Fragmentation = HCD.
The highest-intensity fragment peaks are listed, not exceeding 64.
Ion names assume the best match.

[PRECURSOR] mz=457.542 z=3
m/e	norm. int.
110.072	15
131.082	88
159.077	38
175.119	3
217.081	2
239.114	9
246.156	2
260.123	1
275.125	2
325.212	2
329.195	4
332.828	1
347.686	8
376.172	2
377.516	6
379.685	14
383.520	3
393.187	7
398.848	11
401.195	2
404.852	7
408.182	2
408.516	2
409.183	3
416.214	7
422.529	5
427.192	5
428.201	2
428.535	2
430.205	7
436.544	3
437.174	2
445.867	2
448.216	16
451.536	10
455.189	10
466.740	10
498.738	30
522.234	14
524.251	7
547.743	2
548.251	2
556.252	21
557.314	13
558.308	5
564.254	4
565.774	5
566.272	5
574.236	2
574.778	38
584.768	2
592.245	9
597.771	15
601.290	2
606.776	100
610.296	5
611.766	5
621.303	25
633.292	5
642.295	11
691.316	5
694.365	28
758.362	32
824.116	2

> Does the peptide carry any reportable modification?
Yes, it is modified: oxidation on M10.

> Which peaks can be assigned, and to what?
m/z 175.12: y1
m/z 246.16: y2
m/z 522.23: y4
m/z 621.30: y5
m/z 758.36: y6
m/z 379.69: y6++
m/z 448.22: y7++
m/z 498.74: y8++
m/z 556.25: y9++
m/z 606.78: y10++
m/z 404.85: y10+++
m/z 642.30: y11++
m/z 428.54: y11+++
m/z 159.08: b2
m/z 260.12: b3
m/z 329.20: y3-CH4SO
m/z 694.37: y6-CH4SO
m/z 347.69: y6-CH4SO++
m/z 416.21: y7-CH4SO++
m/z 466.74: y8-CH4SO++
m/z 524.25: y9-CH4SO++
m/z 547.74: y9-NH3++
m/z 574.78: y10-CH4SO++
m/z 597.77: y10-H2O++
m/z 610.30: y11-CH4SO++
m/z 633.29: y11-H2O++
m/z 131.08: a2
m/z 451.54: p-H2O+++
m/z 217.08: internal-TD
m/z 239.11: internal-TH
m/z 275.13: internal-HH
m/z 376.17: internal-THH
m/z 455.19: internal-TDTH
m/z 110.07: imm. H

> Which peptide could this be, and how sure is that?
SATDTHHVEM[+15.9949]AR
Conf.: 99%